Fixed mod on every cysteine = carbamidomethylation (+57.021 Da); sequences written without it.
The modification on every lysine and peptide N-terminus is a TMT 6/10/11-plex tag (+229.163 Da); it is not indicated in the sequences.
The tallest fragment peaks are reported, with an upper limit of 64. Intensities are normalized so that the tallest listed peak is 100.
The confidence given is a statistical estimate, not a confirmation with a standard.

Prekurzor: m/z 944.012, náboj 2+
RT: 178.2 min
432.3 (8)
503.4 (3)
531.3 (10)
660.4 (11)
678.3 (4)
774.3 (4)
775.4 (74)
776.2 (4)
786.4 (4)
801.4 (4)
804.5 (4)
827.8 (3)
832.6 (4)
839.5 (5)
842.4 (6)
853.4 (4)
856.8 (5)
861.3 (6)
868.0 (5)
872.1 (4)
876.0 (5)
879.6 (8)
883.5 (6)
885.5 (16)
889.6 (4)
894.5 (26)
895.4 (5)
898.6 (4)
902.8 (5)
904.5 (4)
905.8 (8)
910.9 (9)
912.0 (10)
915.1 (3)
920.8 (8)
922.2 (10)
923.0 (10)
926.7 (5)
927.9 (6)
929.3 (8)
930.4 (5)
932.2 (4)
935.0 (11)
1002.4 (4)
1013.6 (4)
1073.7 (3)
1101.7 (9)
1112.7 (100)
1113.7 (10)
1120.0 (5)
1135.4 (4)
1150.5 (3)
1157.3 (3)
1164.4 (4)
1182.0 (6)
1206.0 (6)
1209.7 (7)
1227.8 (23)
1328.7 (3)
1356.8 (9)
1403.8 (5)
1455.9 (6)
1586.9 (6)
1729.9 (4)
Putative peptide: AMVEN(deam)GGLVTSNPLRV
ID confidence: confident, 98%
Calculated monoisotopic mass: 1886.0134 Da
Matched intensity: 57%
Bond coverage: 10 of 15
Protein's organism: Rattus norvegicus
Fragment matches:
ion	m/z
y11	1112.7
b5	775.4
y12	1227.8
y8	885.5
p-H2O^2	935.0
b4	660.4
y11 13C	1113.7
b3	531.3
b9	1101.7
y13	1356.8
b2	432.3
y12-H2O	1209.7
y15	1586.9
y14	1455.9
b12	1403.8
b7	889.6
y7	786.4
a6	804.5
b6	832.6
a3	503.4
a9	1073.7

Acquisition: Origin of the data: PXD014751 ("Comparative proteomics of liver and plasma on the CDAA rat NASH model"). The sample was sourced from Rattus norvegicus. Experimental condition: strain: Han Wistar (RjHan:WI); time: 12 weeks on diet; diet: CDAA and CSAA animals mixed in one TMT plex. Cleaved with trypsin. Instrument and fragmentation method: Orbitrap Fusion Lumos, CID. Fragment tolerance: 0.5 m/z.